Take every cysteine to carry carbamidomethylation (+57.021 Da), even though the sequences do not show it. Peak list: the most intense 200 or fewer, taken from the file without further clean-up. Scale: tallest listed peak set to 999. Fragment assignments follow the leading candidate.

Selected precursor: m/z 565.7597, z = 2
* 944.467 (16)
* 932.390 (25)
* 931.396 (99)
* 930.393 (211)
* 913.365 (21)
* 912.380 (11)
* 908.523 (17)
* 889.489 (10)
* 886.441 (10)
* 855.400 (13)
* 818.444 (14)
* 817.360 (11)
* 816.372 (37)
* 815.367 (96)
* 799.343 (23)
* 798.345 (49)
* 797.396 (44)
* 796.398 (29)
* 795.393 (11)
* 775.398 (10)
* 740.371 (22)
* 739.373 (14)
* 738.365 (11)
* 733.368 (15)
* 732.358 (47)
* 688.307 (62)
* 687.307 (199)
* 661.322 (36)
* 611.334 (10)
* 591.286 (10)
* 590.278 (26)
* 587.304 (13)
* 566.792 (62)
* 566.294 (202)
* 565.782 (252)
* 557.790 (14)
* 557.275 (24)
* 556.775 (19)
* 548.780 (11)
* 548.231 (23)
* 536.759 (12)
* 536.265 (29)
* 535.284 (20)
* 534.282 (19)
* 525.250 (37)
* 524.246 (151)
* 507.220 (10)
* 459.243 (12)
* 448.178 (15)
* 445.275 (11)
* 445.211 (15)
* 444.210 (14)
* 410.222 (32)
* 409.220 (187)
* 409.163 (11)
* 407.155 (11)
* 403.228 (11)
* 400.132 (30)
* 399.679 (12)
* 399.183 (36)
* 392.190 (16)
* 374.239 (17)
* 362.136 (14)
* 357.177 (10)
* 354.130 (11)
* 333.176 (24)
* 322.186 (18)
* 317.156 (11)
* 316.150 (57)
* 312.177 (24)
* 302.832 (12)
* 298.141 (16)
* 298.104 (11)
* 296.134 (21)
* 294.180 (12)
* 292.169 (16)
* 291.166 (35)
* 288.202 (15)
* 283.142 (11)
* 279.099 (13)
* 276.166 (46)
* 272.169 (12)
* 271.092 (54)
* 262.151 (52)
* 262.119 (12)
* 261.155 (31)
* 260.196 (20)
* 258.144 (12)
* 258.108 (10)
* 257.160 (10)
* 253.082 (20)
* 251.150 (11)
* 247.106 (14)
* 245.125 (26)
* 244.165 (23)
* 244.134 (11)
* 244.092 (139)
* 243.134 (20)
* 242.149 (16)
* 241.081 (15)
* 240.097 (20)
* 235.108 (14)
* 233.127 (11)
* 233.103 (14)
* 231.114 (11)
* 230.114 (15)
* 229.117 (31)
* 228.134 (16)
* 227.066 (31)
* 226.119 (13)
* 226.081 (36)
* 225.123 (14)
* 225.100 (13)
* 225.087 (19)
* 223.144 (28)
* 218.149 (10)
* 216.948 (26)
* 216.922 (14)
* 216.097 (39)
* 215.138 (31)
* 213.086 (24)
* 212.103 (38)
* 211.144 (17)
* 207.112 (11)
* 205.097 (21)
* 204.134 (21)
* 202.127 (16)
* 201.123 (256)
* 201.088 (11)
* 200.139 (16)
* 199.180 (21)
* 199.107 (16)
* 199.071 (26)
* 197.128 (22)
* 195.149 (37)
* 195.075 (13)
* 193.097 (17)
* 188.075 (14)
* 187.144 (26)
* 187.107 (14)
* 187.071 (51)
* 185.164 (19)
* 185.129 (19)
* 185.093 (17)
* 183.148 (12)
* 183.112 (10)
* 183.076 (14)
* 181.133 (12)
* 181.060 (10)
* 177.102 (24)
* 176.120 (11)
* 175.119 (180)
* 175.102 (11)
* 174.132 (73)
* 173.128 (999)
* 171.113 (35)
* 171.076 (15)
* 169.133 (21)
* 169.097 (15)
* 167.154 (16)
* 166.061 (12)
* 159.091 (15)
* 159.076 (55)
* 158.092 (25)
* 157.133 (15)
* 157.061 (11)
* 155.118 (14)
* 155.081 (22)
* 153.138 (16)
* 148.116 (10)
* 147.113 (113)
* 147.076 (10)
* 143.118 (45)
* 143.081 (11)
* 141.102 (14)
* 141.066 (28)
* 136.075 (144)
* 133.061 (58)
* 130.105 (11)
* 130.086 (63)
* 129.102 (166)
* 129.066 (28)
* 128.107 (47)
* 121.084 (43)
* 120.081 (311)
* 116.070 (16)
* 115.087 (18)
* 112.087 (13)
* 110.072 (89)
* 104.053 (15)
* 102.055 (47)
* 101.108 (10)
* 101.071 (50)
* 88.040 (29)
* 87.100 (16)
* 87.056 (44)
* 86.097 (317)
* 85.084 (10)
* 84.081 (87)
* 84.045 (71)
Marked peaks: {"175.12": "y1", "262.15": "y2", "409.22": "y3", "524.25": "y4", "687.31": "y5", "815.37": "y6", "930.39": "y7", "201.12": "b2", "316.15": "b3", "444.21": "b4", "158.09": "y1-NH3", "245.13": "y2-NH3", "392.19": "y3-NH3", "507.22": "y4-NH3", "798.35": "y6-NH3", "399.18": "y6-H2O²⁺", "912.38": "y7-H2O", "913.37": "y7-NH3", "183.11": "b2-H2O", "298.14": "b3-H2O", "173.13": "a2", "207.11": "int FS-CO", "216.10": "int DQ-CO", "229.12": "int LD", "235.11": "int FS", "244.09": "int DQ", "279.10": "int YD", "357.18": "int LDQ", "407.16": "int DQY", "84.05": "Imm-Q-NH3", "86.10": "Imm-L/I", "88.04": "Imm-D", "101.07": "Imm-Q", "112.09": "Imm-R-NH3", "120.08": "Imm-F", "136.08": "Imm-Y", "87.10": "Imm-L/I 13C", "121.08": "Imm-F 13C", "174.13": "a2 13C", "176.12": "y1 13C", "202.13": "b2 13C", "317.16": "b3 13C", "410.22": "y3 13C", "525.25": "y4 13C", "688.31": "y5 13C", "799.34": "y6-NH3 13C", "816.37": "y6 13C", "931.40": "y7 13C"}
Peptide candidates:
  SLDQYDFSR - 0.99
Mods: none | Theoretical neutral mass: 1129.5040 Da | Precursor mass error: +0.7 ppm | Share of listed intensity explained: 53% | Bonds covered: 7 of 8 | From protein: Calmodulin-regulated spectrin-associated protein 3 (Camsap3, Q80VC9) | Location: 23-31 | Observed mass: 1129.505 Da | Stretches of unproven order: S1-L2

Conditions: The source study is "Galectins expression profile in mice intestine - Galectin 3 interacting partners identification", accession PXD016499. Sample: Mus musculus. Sample conditions: strain: C57BL/6; material: jejunum enterocytes. The digesting enzyme was trypsin. Note that fragmentation was by HCD.